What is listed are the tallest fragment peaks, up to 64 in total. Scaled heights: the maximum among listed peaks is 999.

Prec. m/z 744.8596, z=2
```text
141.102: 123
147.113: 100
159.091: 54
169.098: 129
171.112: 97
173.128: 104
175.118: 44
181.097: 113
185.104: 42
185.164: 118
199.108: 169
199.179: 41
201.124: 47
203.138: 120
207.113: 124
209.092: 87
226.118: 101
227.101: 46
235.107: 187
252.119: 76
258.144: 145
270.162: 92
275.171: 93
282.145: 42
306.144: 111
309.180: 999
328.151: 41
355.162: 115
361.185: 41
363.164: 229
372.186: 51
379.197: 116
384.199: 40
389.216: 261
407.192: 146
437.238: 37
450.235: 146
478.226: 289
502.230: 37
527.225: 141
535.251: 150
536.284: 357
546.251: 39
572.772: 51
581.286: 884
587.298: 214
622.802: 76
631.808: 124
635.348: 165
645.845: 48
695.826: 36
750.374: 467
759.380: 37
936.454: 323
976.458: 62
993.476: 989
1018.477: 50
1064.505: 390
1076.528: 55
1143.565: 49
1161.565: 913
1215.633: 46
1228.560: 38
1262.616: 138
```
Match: EPTPAGWDVFNQK, 0.99
Formula: C68H97N17O21; Calculated mass: 1487.7045 Da; Error: +0.1 ppm; Matched intensity: 66%; Backbone bonds with an ion: 11 of 12; Observed mass: 1487.705 Da
Ions assigned:
141.10	PA-CO internal
147.11	y1
159.09	imm(W)
169.10	PA internal
199.11	a2
209.09	b2-H2O
226.12	PAG internal
227.10	b2
258.14	y2-NH3
275.17	y2
328.15	b3
361.19	VFN internal
372.19	y3-NH3
389.22	y3
407.19	b4-H2O
478.23	b5-H2O
527.23	PAGWD internal
535.25	b6-H2O
536.28	y4
572.77	y10-NH3^2
581.29	y10^2
622.80	y11-H2O^2
631.81	y11^2
635.35	y5
750.37	y6
936.45	y7
976.46	y8-NH3
993.48	y8
1064.51	y9
1143.57	y10-H2O
1161.57	y10
1262.62	y11

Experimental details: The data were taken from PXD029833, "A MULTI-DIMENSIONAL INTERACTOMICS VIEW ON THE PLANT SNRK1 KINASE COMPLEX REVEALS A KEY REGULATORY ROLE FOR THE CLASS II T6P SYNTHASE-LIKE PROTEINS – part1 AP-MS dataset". organism=Arabidopsis thaliana. Protein digestion was performed with trypsin.